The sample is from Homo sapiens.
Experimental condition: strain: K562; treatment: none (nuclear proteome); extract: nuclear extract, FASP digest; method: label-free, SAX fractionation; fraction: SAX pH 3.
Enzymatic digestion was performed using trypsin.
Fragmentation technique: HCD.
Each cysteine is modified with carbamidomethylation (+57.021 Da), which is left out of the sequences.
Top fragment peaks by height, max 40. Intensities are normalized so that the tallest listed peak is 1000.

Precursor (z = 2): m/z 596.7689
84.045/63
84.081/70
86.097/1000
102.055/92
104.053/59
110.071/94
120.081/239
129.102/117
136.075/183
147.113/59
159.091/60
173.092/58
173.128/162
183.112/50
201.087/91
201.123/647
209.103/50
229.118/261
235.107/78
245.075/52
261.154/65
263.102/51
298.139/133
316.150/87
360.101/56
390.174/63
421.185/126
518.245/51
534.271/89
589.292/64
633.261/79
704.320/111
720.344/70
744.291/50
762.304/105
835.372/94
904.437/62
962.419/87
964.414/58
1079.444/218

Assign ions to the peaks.
147.113 is y1 +K, 261.154 is y2 +N, 421.185 is y3 +C, 534.271 is y4 +L, 720.344 is y5 +W, 835.372 is y6 +D, 964.414 is y7 +E, 1079.444 is y8 +N(+0.98), 229.118 is b2 +IN(+0.98), 129.102 is y1-18, 201.123 is a2, 245.075 is N(+0.98)E internal, 360.101 is N(+0.98)ED internal, 84.045 is imm. E-18, 84.081 is imm. K-17, 86.097 is imm. L/I, 102.055 is imm. E, 159.091 is imm. W

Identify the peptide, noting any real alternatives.
IN(+0.98)EDWLCNK
Match confidence: 99%
Alternatives: nothing close

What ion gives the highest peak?
m/z 86.097 represents imm. L/I, namely the immonium ion of leucine or isoleucine.

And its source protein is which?
RNA-binding protein 10 (RBM10, P98175), residues 213 to 221.